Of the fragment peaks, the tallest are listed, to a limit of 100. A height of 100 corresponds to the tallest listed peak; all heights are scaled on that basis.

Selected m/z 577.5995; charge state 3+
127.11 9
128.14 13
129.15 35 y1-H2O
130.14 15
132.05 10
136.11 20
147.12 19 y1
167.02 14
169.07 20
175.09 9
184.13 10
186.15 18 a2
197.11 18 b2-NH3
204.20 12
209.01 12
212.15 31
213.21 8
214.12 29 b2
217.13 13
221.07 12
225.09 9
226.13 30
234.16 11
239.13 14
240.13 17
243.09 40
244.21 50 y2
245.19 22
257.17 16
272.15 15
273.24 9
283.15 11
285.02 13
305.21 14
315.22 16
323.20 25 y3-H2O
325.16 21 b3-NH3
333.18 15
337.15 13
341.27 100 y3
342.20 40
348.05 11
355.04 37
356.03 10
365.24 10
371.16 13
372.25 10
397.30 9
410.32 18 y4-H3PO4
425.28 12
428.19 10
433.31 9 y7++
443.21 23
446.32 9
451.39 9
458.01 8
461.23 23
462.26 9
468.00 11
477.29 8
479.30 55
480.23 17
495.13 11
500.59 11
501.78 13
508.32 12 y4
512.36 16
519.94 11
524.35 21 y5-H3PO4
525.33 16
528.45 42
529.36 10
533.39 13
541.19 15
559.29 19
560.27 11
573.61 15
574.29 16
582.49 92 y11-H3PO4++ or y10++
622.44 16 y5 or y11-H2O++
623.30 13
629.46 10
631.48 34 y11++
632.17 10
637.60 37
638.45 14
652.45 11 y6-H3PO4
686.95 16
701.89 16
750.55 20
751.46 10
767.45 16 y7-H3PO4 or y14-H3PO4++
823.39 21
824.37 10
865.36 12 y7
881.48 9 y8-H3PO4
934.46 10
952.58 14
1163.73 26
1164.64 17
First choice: VNQQPNANDKNS[+79.9663]PPK (confident, 99%)
Elemental formula: C68H112N23O28P
Mass error: -1.0 ppm
Share of listed intensity explained: 31%
Cleavages seen: 7 of 14
From protein: Ubiquitin carboxyl-terminal hydrolase 14 (Usp14, Q9JMA1)
Position in protein: 382-396
Organism: Mus musculus
Order not fixed by the main ion series: V1-N2, P5-N8, D9-N11

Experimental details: The material is from Mus musculus. The data come from Orbitrap Fusion Lumos. Fragment masses are of low resolution, good to about 0.5 m/z.